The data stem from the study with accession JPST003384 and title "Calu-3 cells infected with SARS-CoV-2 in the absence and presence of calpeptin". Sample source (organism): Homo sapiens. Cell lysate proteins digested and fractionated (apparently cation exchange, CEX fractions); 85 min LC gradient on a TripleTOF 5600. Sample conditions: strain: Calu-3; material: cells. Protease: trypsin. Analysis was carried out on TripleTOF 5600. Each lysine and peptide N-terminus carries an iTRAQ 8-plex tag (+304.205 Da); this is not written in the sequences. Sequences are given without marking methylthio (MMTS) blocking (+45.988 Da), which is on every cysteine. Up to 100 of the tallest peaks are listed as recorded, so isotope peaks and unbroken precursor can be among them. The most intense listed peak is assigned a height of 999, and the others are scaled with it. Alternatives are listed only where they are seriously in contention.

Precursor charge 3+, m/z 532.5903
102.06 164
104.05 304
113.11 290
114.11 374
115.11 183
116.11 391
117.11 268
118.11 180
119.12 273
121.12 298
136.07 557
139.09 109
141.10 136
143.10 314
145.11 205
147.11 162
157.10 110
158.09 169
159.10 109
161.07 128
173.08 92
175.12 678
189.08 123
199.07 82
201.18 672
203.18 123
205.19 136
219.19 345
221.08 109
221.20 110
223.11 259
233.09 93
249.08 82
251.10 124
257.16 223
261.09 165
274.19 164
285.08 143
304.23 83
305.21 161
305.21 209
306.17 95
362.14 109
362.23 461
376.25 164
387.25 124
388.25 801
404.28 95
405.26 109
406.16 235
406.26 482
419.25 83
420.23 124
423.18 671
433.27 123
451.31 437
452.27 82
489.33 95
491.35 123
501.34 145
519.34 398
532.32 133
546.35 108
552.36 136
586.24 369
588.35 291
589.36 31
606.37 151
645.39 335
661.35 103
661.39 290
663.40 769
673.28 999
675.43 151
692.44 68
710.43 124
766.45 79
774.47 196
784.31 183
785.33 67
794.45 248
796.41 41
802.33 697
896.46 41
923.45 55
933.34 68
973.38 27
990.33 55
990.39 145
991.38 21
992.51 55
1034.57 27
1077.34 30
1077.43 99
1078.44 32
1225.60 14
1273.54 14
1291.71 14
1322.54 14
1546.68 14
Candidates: {"TLSGMESYCVR": "99%"}
Monoisotopic mass: 1594.7460 Da | Error: +1.9 ppm | Bond coverage: 10 of 10 | Taxon: Homo sapiens | Precursor neutral mass: 1594.749 Da | Residues the ladder does not order: none
Peaks accounted for: 175.12 (y1+ +R), 274.19 (y2+ +V), 423.18 (y3+ +C), 586.24 (y4+ +Y), 673.28 (y5+ +S), 802.33 (y6+ +E), 933.34 (y7+ +M), 990.39 (y8+ +G), 1077.43 (y9+ +S), 406.26 (b1+ +T), 519.34 (b2+ +L), 606.37 (b3+ +S), 663.40 (b4+ +G), 794.45 (b5+ +M), 158.09 (y1-NH3+), 257.16 (y2-NH3+), 406.16 (y3-NH3+), 784.31 (y6-H2O+), 973.38 (y8-NH3+), 501.34 (b2-H2O+), 645.39 (b4-H2O+), 992.51 (b7-H2O+), 491.35 (a2+), 223.11 (int. SY-CO), 233.09 (int. ME-CO), 251.10 (int. SY), 261.09 (int. ME), 102.06 (E immonium), 104.05 (M immonium), 136.07 (Y immonium), 305.21 (whole tag), 113.11 (reporter ion), 114.11 (reporter ion), 115.11 (reporter ion), 116.11 (reporter ion), 117.11 (reporter ion), 118.11 (reporter ion), 119.12 (reporter ion), 121.12 (reporter ion), 991.38 (y8+ iso1), 1078.44 (y9+ iso1)